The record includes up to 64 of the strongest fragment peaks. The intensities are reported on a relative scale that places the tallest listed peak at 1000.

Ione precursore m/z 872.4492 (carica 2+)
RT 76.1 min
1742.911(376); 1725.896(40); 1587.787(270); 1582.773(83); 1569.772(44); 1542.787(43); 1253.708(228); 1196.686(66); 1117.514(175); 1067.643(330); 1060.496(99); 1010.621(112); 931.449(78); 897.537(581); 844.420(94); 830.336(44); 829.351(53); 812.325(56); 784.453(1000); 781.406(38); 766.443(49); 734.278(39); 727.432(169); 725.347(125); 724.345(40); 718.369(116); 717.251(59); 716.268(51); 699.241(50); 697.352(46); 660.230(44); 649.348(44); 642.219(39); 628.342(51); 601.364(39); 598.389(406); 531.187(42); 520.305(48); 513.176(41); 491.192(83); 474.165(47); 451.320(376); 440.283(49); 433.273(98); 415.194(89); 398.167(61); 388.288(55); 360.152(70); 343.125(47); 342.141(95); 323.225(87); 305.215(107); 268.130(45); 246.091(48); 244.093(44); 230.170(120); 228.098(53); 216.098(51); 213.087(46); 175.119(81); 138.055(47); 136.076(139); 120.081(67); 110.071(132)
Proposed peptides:
#1 SGTNMGEGLLGEFK[TMTpro]	99%
Monoisotopic mass: 1742.8834 Da; Intensity explained: 59%; Measured neutral mass: 1742.884 Da; Order not fixed by the main ion series: S1-N4
Assignments:
120.081,imm(F)
216.098,int. TN
228.098,b_3-H2O
244.093,int. GEG
246.091,int. NM
305.215,cleaved tag
342.141,b_4-H2O
343.125,b_4-NH3
360.152,b_4
451.320,y_1
474.165,b_5-NH3
491.192,b_5
531.187,b_6-NH3
598.389,y_2
660.230,b_7-NH3
716.268,b_8-H2O
717.251,b_8-NH3
727.432,y_3
734.278,b_8
766.443,y_4-H2O
784.453,y_4
829.351,b_9-H2O
830.336,b_9-NH3
897.537,y_5
1010.621,y_6
1067.643,y_7
1196.686,y_8
1253.708,y_9

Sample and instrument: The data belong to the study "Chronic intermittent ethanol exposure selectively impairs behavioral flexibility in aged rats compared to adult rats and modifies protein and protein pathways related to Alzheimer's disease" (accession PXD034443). Sampled organism(s): Rattus norvegicus. Sample conditions: material: hippocampus; time: young adult (8 weeks old at start); tmt mix: ethanol gavage and water gavage rats; fraction: 19. Enzyme used for proteolysis: trypsin. MS/MS acquired on Q Exactive HF.